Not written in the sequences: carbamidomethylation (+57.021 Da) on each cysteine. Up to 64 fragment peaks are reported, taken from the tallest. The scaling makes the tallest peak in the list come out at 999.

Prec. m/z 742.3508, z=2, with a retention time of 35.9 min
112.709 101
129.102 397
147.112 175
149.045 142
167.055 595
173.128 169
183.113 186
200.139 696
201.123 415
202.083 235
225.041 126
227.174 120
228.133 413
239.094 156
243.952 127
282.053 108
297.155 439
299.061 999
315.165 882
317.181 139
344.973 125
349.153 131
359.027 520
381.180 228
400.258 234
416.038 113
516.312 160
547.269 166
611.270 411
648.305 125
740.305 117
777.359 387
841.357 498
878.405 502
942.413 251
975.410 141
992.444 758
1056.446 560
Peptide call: LSNLNTTETESM(ox)K, probability 0.99
Molecular formula: C59H102N16O26S
Matched intensity: 55%
Cleavages seen: 9 of 12
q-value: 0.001
Order not fixed by the main ion series: L1-S2, T9-E10, S11-M12
Peak annotations:
315.165  b3
992.444  y9-CH4SO
1056.446  y9
878.405  y8-CH4SO
841.357  y7
297.155  b3-H2O
201.123  b2
611.270  y5
129.102  y1-H2O
777.359  y7-CH4SO
942.413  y8
381.180  y3
183.113  b2-H2O
147.112  y1
173.128  a2
547.269  y5-CH4SO
317.181  y3-CH4SO
740.305  y6

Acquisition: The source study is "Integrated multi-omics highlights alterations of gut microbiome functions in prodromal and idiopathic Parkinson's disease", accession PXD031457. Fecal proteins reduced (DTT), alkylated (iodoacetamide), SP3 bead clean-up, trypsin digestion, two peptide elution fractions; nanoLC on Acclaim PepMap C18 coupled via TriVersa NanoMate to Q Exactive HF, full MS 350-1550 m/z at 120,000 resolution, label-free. Experimental condition: organism: human gut metagenome; material: feces; clinical group: idiopathic REM sleep behaviour disorder. The protease here was trypsin. Source instrument: Q Exactive HF.